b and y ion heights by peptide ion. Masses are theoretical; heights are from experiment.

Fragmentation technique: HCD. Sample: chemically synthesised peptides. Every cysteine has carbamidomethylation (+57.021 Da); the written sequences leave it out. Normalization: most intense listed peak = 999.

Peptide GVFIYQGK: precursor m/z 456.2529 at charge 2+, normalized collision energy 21
147.1128 [13] = y(1)+
157.0972 [328] = b(2)+
204.1343 [56] = y(2)+
304.1656 [266] = b(3)+
332.1928 [54] = y(3)+
378.2080 [770] = y(6)++
417.2496 [46] = b(4)+
427.7422 [10] = y(7)++
495.2562 [675] = y(4)+
608.3402 [452] = y(5)+
755.4086 [999] = y(6)+

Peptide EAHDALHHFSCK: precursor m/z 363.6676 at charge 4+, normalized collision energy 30
147.1128 [445] = y(1)+
271.1256 [100] = y(4)++
272.4588 [90] = y(6)+++
307.1435 [561] = y(2)+
339.6550 [746] = y(5)++
372.1748 [42] = y(9)+++
394.1755 [999] = y(3)+
408.1845 [786] = y(6)++
417.8611 [149] = y(10)+++
441.5401 [45] = y(11)+++
464.7265 [159] = y(7)++
500.2451 [78] = y(8)++
541.2439 [672] = y(4)+
557.7585 [126] = y(9)++
637.2940 [34] = b(6)+
678.3028 [480] = y(5)+
815.3617 [39] = y(6)+

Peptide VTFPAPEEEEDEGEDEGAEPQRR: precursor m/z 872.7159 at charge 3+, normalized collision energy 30
175.1190 [47] = y(1)+
201.1234 [102] = b(2)+
278.6693 [29] = y(4)++
471.7412 [74] = y(8)++
556.3314 [59] = y(4)+
622.2867 [32] = y(11)++
686.8080 [90] = y(12)++
744.3215 [47] = y(13)++
808.8428 [64] = y(14)++
813.4326 [38] = y(7)+
937.8854 [145] = y(16)++
942.4752 [107] = y(8)+
1002.4067 [112] = y(17)++
1050.9331 [941] = y(18)++
1086.4517 [253] = y(19)++
1134.9780 [999] = y(20)++
1208.5122 [130] = y(21)++
1372.6088 [45] = y(12)+

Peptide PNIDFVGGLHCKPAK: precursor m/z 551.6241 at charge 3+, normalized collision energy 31
147.1128 [594] = y(1)+
212.1030 [999] = b(2)+
218.1499 [60] = y(2)+
315.2027 [383] = y(3)+
325.1870 [175] = b(3)+
370.6972 [146] = y(6)++
440.2140 [166] = b(4)+
455.7500 [53] = y(8)++
484.2607 [339] = y(9)++
533.7949 [252] = y(10)++
587.2824 [106] = b(5)+
603.3283 [172] = y(5)+
607.3292 [432] = y(11)++
664.8427 [613] = y(12)++
686.3508 [120] = b(6)+
721.3846 [522] = y(13)++
740.3872 [207] = y(6)+
753.8798 [70] = b(14)++
778.4061 [547] = y(14)++
910.4927 [90] = y(8)+
967.5142 [312] = y(9)+
1066.5826 [70] = y(10)+
1328.6780 [60] = y(12)+